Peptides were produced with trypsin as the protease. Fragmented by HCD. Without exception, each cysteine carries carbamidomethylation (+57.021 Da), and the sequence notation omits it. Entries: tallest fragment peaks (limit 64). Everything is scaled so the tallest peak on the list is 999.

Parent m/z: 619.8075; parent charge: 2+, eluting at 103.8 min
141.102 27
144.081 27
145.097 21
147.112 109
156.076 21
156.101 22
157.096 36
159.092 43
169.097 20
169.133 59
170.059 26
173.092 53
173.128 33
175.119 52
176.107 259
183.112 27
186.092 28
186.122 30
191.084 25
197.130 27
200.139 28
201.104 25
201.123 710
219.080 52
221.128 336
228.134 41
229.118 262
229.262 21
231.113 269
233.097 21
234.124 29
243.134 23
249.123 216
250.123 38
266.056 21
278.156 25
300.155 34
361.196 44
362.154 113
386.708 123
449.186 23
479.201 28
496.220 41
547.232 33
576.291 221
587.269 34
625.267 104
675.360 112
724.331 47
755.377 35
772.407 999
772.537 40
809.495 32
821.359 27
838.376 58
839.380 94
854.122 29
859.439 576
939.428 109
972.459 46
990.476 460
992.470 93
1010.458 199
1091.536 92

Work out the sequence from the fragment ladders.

With a charge of 2+, the precursor at m/z 619.8075 amounts to 1237.600 Da as a neutral molecule.

From a start of water plus a proton (19.018), the y ions read from the C-terminal end:
y1 175.119: +156.101 = R
y2 361.196: +186.077 = W
y4 576.291: +215.095 = a gap consistent with N + T, or Q + S
y5 675.360: +99.069 = V
y6 772.407: +97.047 = P
y7 859.439: +87.032 = S
y8 990.476: +131.037 = M
y9 1091.536: +101.060 = T
The last y ion falls 147.07 short of MH+, which corresponds to F

From these steps alone: FTMSPV[215.095 Da]WR.

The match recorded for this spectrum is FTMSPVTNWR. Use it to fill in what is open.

TN weighs 215.091, for the gap of 215.095.
Peptide mass: 1237.591 Da (calculated).

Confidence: 0.90
Labelled peaks: Imm-W = 159.09 | internal-PV-CO = 169.13 | internal-VT-CO = 173.13 | y1 = 175.12 | internal-VT-H2O = 183.11 | internal-MS-CO = 191.08 | internal-PV = 197.13 | internal-VT = 201.12 | internal-MS = 219.08 | a2 = 221.13 | b2-H2O = 231.11 | internal-TM = 233.10 | b2 = 249.12 | y2 = 361.20 | b3-H2O = 362.15 | y6²⁺ = 386.71 | b4-H2O = 449.19 | y4 = 576.29 | y5 = 675.36 | y6-NH3 = 755.38 | y6 = 772.41 | y7 = 859.44 | y8-H2O = 972.46 | y8 = 990.48 | y9 = 1091.54